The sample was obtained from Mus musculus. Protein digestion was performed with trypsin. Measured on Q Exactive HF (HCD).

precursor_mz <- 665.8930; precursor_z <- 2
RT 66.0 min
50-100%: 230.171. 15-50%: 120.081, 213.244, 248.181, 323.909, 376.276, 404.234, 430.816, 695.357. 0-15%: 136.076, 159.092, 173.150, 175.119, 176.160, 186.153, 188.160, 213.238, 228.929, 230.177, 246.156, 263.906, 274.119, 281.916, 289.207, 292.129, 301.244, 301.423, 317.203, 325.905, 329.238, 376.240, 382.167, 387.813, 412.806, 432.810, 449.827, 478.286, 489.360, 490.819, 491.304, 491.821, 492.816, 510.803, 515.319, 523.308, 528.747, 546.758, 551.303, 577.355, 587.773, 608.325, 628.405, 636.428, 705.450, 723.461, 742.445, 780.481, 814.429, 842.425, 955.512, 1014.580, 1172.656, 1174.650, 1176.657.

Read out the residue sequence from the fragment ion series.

The 2+ precursor ion, m/z 665.8930, has neutral mass 1329.771 Da.

y ladder, read from the C-terminal end, beginning with water plus a proton (19.018):
y1 376.276: +357.258 = K(+229.16)
y2 489.360: +113.084 = L/I
y3 636.428: +147.068 = F
y4 723.461: +87.033 = S
y5 780.481: +57.020 = G
y7 1014.580: +234.099 = a gap that may be A + Y, or F + S, or H + P (this step gives no order)
What remains between the final y ion and the whole peptide (MH+)? 316.20 = S with the terminal +229.16

Starting from a proton (1.007), the b series reads from the N-terminus:
b1 317.203: +316.196 = S with the terminal +229.16
b2 404.234: +87.031 = S
b3 551.303: +147.069 = F
b4 608.325: +57.022 = G
b5 695.357: +87.032 = S
b6 842.425: +147.068 = F
b7 955.512: +113.087 = L/I
MH+ minus water minus the last b ion: 357.26 = K(+229.16)

The peptide in the match is (tmt)-SSFGSFLK(tmt), at 1329.770 Da by calculation. Caveat: nothing in these steps tells L from I.

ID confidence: 99%
Ion assignments: {"120.081": "immonium F", "230.171": "tag ion", "274.119": "internal SFG-H2O", "289.207": "a1", "292.129": "internal SFG", "317.203": "b1", "376.240": "a2", "376.276": "y1", "404.234": "b2", "489.360": "y2", "523.308": "a3", "551.303": "b3", "608.325": "b4", "636.428": "y3", "695.357": "b5", "705.450": "y4-H2O", "723.461": "y4", "780.481": "y5", "814.429": "a6", "842.425": "b6", "955.512": "b7", "1014.580": "y7"}